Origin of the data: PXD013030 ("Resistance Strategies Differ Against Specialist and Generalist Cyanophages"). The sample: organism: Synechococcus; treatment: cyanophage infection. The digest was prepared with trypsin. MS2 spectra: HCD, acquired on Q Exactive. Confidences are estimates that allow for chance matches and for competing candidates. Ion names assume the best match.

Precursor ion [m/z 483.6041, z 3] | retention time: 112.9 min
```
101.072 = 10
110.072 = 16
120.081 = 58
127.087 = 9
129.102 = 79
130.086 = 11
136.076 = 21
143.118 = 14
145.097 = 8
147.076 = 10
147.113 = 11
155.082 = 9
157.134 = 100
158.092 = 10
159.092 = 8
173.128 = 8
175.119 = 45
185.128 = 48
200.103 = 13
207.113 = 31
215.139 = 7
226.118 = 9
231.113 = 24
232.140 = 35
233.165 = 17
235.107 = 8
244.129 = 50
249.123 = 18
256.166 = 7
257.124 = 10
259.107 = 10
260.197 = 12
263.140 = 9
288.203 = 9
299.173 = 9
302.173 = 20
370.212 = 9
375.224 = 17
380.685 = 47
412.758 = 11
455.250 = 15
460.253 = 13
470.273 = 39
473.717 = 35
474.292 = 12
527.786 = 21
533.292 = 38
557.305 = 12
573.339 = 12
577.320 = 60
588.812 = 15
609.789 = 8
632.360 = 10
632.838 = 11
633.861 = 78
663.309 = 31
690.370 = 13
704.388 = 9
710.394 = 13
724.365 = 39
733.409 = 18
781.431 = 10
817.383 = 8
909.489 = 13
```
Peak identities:
ion	m/z
y1 +R	175.119
y2 +G	232.140
y4 +ID	460.253
y5 +I	573.339
y6 +H	710.394
y7 +A	781.431
y9 +GA	909.489
y9 2+	455.250
y11 2+ +GV	533.292
y13 2+ +AQ	632.838
b2 +AL	185.128
b3 +A	256.166
y1-NH3	158.092
y12-NH3 2+	588.812
a2	157.134
internal GAA	200.103
internal AQG	257.124
internal VGAA	299.173
internal LAQG	370.212
immonium Q	101.072
immonium H	110.072
Plausible peptides:
1. ALAQGVGAAHIIDGR: 99%
Elemental formula: C62H105N21O19 | Backbone bonds with an ion: 10 of 14 | Neutral mass: 1447.790 Da